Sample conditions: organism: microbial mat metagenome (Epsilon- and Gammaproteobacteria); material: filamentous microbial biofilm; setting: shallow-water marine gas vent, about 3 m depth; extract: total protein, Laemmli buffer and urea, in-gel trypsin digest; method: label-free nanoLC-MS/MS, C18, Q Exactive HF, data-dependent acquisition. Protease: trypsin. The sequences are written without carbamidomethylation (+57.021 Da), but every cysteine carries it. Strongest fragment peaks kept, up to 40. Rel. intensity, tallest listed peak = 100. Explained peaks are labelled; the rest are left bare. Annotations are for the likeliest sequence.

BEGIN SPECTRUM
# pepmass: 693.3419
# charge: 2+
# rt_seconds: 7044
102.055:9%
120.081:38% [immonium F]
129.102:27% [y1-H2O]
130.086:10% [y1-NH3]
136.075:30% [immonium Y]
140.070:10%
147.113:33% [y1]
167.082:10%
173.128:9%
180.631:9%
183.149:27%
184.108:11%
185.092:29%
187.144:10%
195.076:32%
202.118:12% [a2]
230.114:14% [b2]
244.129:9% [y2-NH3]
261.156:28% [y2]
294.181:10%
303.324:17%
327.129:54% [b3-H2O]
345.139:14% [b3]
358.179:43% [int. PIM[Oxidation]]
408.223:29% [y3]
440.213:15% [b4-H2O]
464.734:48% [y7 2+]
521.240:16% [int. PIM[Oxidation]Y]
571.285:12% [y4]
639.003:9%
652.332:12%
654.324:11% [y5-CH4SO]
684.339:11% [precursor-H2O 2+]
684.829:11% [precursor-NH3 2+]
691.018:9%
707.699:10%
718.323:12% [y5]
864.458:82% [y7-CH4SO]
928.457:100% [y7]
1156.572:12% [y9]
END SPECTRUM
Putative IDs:
#1 QTDLPIM[Oxidation]YFNK | confident
Mods: oxidation on M7
Formula: C63H96N14O19S
Share of listed intensity explained: 75%
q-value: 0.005
Stretches of unproven order: Q1-T2, P5-I6